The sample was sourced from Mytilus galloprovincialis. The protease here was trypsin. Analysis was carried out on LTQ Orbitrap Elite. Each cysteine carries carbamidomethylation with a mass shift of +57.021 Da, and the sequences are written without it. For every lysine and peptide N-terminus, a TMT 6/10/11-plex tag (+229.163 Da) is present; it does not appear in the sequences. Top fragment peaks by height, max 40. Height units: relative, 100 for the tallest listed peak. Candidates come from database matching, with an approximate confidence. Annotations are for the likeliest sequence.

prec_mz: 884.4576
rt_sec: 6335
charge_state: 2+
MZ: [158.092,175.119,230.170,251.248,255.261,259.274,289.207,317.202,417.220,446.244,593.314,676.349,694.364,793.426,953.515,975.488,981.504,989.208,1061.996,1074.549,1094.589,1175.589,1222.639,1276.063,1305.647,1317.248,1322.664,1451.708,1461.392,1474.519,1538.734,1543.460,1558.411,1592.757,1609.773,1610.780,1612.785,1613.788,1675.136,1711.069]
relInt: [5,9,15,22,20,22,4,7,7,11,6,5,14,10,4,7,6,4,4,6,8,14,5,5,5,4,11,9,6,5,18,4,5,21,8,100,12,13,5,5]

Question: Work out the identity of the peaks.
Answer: 175.119 (y1) | 417.220 (y3) | 975.488 (y8) | 1074.549 (y9) | 1175.589 (y10) | 1322.664 (y11) | 1451.708 (y12) | 317.202 (b1) | 446.244 (b2) | 593.314 (b3) | 694.364 (b4) | 793.426 (b5) | 981.504 (b7) | 1094.589 (b8) | 1222.639 (b9) | 158.092 (y1-NH3) | 1305.647 (y11-NH3) | 676.349 (b4-H2O) | 289.207 (a1) | 953.515 (a7) | 230.170 (intact tag)

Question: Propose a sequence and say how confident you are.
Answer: SEFTVSTLQEQNR
Posterior probability: 99%
Not ruled out: none

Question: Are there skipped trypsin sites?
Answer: No, none.

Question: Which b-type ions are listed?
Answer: b1, b2, b3, b4, b5, b7, b8 and b9.

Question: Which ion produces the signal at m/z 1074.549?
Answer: The m/z 1074.549 peak is y9, meaning the last 9 residues (VSTLQEQNR), charge 1+.

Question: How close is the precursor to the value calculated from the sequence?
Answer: m/z calculated: 884.4574. Resulting error: +0.3 ppm.